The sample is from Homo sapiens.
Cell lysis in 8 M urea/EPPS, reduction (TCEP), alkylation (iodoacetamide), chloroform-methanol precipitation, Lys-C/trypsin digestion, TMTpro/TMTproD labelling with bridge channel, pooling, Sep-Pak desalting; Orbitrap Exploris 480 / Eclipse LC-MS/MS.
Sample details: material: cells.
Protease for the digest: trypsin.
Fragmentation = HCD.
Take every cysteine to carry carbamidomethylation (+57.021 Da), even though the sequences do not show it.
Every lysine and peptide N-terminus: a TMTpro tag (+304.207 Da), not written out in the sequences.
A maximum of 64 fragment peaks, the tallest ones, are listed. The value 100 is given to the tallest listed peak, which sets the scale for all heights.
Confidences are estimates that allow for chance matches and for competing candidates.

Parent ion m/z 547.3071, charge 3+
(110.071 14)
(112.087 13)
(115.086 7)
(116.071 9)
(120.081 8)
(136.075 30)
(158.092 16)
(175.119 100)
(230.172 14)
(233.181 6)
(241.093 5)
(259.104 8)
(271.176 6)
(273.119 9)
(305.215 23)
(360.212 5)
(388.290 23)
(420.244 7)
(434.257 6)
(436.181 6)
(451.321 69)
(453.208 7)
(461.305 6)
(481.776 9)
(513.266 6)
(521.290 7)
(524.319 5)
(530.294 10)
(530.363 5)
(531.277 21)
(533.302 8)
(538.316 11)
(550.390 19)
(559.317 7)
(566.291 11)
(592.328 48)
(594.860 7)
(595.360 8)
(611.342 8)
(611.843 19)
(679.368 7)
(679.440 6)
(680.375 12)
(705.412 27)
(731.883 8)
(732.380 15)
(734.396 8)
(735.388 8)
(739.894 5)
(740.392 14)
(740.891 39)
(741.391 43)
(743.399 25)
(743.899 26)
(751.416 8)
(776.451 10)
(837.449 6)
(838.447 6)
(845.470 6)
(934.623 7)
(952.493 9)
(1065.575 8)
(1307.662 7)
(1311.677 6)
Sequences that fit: {"DRLNSAIIYDR": "almost certain, 99%"}
Modified residues: only the fixed ones
Matched intensity: 26%
Protein match: Ribonucleoside-diphosphate reductase large subunit (RRM1, P23921)
Measured neutral mass: 1638.899 Da
Marked peaks:
y_1: 175.119
Y immonium: 136.075
whole tag: 305.215
y_1-NH3: 158.092
R-NH3 immonium: 112.087
y_4: 566.291
y_2-NH3: 273.119
b_1: 420.244
y_5: 679.368
b_2-NH3: 559.317
y_3: 453.208
y_3-NH3: 436.181
y_7: 837.449